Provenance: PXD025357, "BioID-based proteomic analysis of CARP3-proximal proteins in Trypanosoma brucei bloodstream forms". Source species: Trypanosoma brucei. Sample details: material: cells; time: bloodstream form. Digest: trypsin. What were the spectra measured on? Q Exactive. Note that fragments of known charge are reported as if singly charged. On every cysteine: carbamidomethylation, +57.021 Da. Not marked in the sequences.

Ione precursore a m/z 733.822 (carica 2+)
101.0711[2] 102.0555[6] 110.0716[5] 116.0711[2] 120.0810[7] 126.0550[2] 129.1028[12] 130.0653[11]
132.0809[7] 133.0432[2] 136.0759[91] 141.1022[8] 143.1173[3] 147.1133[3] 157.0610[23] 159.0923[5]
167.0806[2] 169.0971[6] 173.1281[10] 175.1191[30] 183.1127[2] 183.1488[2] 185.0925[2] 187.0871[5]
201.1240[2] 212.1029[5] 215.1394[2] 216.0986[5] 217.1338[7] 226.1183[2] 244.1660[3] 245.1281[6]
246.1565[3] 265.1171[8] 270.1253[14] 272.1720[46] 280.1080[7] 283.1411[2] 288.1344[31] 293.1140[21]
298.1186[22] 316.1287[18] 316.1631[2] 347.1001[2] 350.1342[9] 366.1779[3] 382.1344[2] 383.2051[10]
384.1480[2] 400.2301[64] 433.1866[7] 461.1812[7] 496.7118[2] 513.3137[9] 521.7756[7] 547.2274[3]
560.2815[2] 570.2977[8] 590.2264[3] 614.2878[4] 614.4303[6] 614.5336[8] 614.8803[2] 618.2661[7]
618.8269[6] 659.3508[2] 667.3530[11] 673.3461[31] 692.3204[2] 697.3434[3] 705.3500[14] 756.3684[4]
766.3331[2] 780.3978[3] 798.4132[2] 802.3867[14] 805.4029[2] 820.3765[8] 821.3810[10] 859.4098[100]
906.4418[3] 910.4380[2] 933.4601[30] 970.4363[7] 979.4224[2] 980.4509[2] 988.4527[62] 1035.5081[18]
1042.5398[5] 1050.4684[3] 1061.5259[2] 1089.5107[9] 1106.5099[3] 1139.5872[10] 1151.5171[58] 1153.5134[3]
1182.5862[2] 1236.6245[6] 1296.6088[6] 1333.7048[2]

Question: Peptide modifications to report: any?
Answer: None.

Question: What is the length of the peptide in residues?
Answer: 11 residues in total.

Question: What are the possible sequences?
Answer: EWYEGECLPQR - very strong

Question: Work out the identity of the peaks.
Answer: y1 +R (175.1191); y3 +PQ (400.2301); y4 +L (513.3137); y5 +C (673.3461); y6 +E (802.3867); y7 +G (859.4098); y8 +E (988.4527); y9 +Y (1151.5171); b2 +EW (316.1287); y3-NH3 (383.2051); y8-H2O (970.4363); b2-H2O (298.1186); b3-H2O (461.1812); b4-H2O (590.2264); a1 (102.0555); a2 (288.1344); int PQ (226.1183); int YE-CO (265.1171); int YE (293.1140); int GEC (347.1001); int YEG (350.1342); imm(Q) (101.0711); imm(C(cam)) (133.0432); imm(Y) (136.0759); imm(W) (159.0923)